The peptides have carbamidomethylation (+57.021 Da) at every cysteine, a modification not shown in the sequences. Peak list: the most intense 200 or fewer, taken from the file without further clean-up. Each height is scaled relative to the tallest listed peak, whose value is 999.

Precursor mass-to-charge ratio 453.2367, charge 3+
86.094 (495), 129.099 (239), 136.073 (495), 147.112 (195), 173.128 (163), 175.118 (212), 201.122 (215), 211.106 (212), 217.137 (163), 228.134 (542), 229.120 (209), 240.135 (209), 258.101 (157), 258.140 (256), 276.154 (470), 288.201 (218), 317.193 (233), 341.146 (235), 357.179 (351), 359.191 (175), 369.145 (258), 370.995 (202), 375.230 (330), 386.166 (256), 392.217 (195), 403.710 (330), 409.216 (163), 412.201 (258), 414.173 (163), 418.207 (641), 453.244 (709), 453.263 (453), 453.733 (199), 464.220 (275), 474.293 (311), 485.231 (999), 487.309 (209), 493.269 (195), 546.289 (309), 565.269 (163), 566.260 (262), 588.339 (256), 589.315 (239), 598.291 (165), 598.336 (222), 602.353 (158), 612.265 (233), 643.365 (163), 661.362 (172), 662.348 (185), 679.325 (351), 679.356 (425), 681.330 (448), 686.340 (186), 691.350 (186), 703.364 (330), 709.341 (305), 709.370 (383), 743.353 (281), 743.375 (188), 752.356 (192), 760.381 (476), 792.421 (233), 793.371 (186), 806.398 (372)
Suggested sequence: VQEQLGNDVVEK - 99%
Modifications: none | Calculated mass: 1356.6885 Da | Explained intensity: 33% | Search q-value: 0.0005 | Measured neutral mass: 1356.688 Da | Order not fixed by the main ion series: V1-Q2
Peak labels: 86.094: immonium L/I, 147.112: y1, 211.106: b2-NH3, 228.134: b2, 258.140: y2-H2O, 276.154: y2, 357.179: b3, 375.230: y3, 386.166: internal QEQ, 474.293: y4, 485.231: b4, 589.315: y5, 686.340: y6-NH3, 703.364: y6, 743.353: y7-NH3, 752.356: b7-NH3, 760.381: y7

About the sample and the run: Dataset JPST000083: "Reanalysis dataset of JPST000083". In terms of species, the sample is from Homo sapiens. Experimental condition: strain: 414C2 induced pluripotent stem cell line; material: cells. The digesting enzyme was trypsin. Data acquired on TripleTOF 5600.